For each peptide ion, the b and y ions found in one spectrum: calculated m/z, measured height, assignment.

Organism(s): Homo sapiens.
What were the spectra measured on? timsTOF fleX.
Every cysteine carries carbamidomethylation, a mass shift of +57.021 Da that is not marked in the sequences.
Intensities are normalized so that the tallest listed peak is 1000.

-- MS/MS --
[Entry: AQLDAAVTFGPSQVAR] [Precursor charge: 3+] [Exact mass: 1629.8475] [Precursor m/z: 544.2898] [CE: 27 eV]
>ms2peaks
(481.756 825) y9++
(560.315 375) y5
(570.288 1000) b6
(657.368 837) y6
(669.357 513) b7
(714.389 638) y7
(716.383 562) y14++
(861.458 312) y8
(962.505 375) y9
(974.494 275) b10

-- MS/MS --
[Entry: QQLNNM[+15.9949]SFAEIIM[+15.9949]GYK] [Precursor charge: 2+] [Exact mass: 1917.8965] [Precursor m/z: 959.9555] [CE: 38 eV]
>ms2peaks
(367.198 732) y3
(370.208 465) b3
(484.251 1000) b4
(514.233 690) y4
(627.317 662) y5
(740.401 451) y6
(745.330 605) b6
(832.362 591) b7
(869.444 155) y7
(940.481 338) y8
(1174.581 535) y10
(1179.510 690) b10
(1321.617 127) y11

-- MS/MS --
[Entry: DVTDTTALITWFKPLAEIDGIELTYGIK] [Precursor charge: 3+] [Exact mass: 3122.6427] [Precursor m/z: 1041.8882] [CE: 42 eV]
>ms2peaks
(412.232 248) y7++
(431.177 174) b4
(532.225 479) b5
(581.329 273) y5
(611.340 554) y11++
(633.273 339) b6
(694.413 430) y6
(704.310 645) b7
(746.888 438) b13++
(795.414 207) b14++
(816.448 604) y15++
(817.394 521) b8
(823.456 273) y7
(880.496 1000) y16++
(887.475 347) b16++
(930.478 669) b9
(936.540 380) y8
(954.030 868) y17++
(993.562 347) y9
(1008.538 703) b18++
(1031.526 198) b10
(1047.069 504) y18++
(1066.052 562) b19++
(1094.562 645) b20++
(1097.593 711) y19++
(1108.589 446) y10
(1154.135 570) y20++
(1210.677 735) y21++
(1215.626 661) b22++
(1221.672 306) y11
(1246.196 264) y22++
(1296.720 512) y23++
(1322.691 207) b24++
(1347.244 446) y24++
(1350.715 190) y12
(1364.673 289) b12
(1455.281 339) y26++

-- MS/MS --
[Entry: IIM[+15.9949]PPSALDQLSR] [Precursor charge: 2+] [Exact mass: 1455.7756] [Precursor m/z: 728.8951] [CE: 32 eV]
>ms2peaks
(374.211 652) b3
(503.294 275) y4
(568.316 841) b5
(618.321 681) y5
(731.405 681) y6
(802.442 348) y7
(986.527 1000) y9
(1082.555 667) b10
(1083.579 768) y10
(1195.639 319) b11
(1230.615 725) y11

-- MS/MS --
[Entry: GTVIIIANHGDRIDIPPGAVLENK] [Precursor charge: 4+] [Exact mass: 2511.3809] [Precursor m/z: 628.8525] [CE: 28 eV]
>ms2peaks
(484.313 622) b5
(503.282 1000) y4
(602.351 317) y5
(673.388 683) y6
(730.409 634) y7
(738.402 890) b14++
(794.944 768) b15++
(827.462 244) y8
(891.997 683) b17++
(1015.045 585) y19++
(1071.587 354) y20++

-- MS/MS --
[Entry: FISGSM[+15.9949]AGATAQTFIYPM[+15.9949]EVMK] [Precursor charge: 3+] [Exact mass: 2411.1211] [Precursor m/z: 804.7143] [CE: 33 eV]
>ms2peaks
(261.160 456) b2
(375.680 1000) y6++
(457.212 709) y7++
(513.754 961) y8++
(587.288 874) y9++
(639.281 398) b6
(710.318 554) b7
(750.352 583) y6
(767.339 204) b8
(787.883 369) y13++
(823.402 748) y14++
(838.376 282) b9
(887.431 651) y16++
(913.416 786) y7
(939.424 311) b10
(1010.461 146) b11
(1026.500 495) y8
(1076.492 437) y20++
(1138.520 485) b12
(1173.568 447) y9
(1239.567 214) b13
(1274.616 349) y10
(1386.636 563) b14

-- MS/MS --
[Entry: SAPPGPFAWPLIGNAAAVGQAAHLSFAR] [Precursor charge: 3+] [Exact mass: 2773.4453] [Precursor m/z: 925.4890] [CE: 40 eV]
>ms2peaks
(393.224 876) y3
(480.257 654) y4
(578.815 1000) y11++
(593.341 271) y5
(801.437 346) y7
(872.474 457) y8
(911.441 247) b9
(932.513 790) y19++
(1057.554 506) y10
(1156.622 494) y11
(1227.659 704) y12
(1308.695 667) y26++

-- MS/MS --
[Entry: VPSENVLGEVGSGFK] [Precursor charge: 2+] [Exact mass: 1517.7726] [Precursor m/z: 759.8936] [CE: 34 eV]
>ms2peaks
(351.203 220) y3
(413.203 241) b4
(495.256 354) y5
(527.246 483) b5
(594.325 293) y6
(626.314 241) b6
(723.367 228) y7
(739.398 427) b7
(780.389 724) y8
(796.420 43) b8
(893.473 1000) y9
(925.463 121) b9
(992.541 254) y10
(1024.531 224) b10
(1081.552 108) b11
(1106.584 323) y11
(1235.627 172) y12
(1322.659 185) y13
(1372.674 207) b14
(1419.711 86) y14

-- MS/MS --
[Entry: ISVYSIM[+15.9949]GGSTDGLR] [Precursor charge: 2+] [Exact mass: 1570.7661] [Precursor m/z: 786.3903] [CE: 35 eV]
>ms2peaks
(550.287 1000) b5
(648.331 780) y6
(705.353 898) y7
(762.374 339) y8
(810.407 424) b7
(909.409 831) y9
(1022.494 356) y10
(1109.526 746) y11
(1272.589 627) y12